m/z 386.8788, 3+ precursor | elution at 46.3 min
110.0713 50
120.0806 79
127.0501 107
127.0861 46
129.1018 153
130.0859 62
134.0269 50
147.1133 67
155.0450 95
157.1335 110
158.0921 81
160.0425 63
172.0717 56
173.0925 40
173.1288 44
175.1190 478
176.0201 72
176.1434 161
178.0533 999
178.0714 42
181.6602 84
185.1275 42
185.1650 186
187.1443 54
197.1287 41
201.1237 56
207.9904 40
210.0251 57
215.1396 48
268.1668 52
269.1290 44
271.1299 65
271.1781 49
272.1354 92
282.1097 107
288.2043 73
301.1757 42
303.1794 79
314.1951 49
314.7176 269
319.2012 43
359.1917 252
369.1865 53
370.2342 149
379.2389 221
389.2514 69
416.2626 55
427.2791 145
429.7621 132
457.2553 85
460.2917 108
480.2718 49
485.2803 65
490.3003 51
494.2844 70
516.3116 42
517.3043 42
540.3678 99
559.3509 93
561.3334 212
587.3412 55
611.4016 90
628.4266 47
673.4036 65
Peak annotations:
y1: 175.1190
y5: 628.4266
y5++: 314.7176
y6++: 379.2389
y7++: 429.7621
y8++: 494.2844
b2: 172.0717
y1-NH3: 158.0921
y2-NH3: 314.1951
y3-NH3: 427.2791
y4-NH3: 540.3678
y5-NH3: 611.4016
y6-H2O++: 370.2342
y8-H2O++: 485.2803
b2-NH3: 155.0450
Ranking: {"GNETEALLRR": "confident"}
Mods: none; Formula: C47H83N17O17; Monoisotopic mass: 1157.6153 Da; Precursor error: -0.6 ppm; Matched intensity: 31%; Bond coverage: 5 of 9; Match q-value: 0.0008; Protein match: Probable acyl-CoA dehydrogenase FadE8 (fadE8, I6X9J0); Taxon: Mycobacterium tuberculosis

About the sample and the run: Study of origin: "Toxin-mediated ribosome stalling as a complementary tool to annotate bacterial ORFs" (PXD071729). The sample material stems from Mycobacterium tuberculosis H37Rv. The sample was digested using trypsin. The experiment used Orbitrap Eclipse as its mass spectrometer.